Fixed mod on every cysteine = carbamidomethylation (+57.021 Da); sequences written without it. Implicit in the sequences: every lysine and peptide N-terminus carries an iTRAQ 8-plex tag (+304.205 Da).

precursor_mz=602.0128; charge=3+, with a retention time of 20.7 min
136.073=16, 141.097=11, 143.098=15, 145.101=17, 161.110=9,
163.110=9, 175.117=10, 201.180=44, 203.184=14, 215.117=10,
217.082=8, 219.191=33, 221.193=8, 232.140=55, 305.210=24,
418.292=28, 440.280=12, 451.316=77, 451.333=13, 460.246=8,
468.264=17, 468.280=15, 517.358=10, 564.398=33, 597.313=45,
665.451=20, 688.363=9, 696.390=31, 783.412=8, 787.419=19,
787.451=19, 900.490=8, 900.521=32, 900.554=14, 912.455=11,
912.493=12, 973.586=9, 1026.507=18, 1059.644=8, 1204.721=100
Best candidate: YEVSENLTLK (0.99)
Modified residues: only the fixed ones
Molecular formula: C67[13C]14H134N18[15N]2O25
Error: -4.1 ppm
Share of listed intensity explained: 36%
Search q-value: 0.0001
Protein: Mitochondrial import receptor subunit TOM40-1 (Ahy_B03g062440, A0A444ZU48)
Precursor neutral mass: 1803.017 Da
Order not fixed by the main ion series: none
Fragment annotation:
  451.32 y1
  597.31 b2
  564.40 y2
  696.39 b3
  305.21 intact tag
  665.45 y3
  1026.51 b6
  136.07 imm Y
  468.28 b1
  440.28 a1
  912.46 b5
  783.41 b4

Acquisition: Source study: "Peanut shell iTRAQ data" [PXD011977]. The sample comes from Arachis hypogaea. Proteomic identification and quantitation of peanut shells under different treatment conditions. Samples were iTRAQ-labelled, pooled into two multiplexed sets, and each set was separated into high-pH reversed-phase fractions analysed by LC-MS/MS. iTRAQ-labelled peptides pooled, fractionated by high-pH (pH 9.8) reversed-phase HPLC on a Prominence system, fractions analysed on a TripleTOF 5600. Digested with trypsin. Recorded on TripleTOF 5600.